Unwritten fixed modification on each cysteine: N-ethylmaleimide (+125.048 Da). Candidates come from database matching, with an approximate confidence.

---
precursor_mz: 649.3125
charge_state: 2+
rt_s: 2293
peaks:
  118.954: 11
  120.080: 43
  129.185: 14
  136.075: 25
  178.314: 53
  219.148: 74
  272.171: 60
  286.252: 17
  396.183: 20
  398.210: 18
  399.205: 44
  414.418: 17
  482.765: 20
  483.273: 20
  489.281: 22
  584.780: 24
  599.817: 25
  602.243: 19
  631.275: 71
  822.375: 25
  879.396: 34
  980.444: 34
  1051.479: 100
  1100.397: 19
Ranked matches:
1. FVATGSMDNTVR (highly likely)
Calculated monoisotopic mass: 1296.6132 Da; Precursor error: -2.1 ppm; Bond coverage: 5 of 11; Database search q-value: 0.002; Precursor neutral mass: 1296.610 Da; Order not shown by the fragments: F1-V2, S6-D8, N9-R12
Explained peaks: {"y10": 1051.479, "a2": 219.148, "immonium F": 120.080, "y9": 980.444, "y8": 879.396, "y7": 822.375, "y4": 489.281}

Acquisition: Species listed for the study: Yarrowia lipolytica and Rhodotorula toruloides. The protein sample was treated with trypsin for digestion. Fragmentation type: HCD.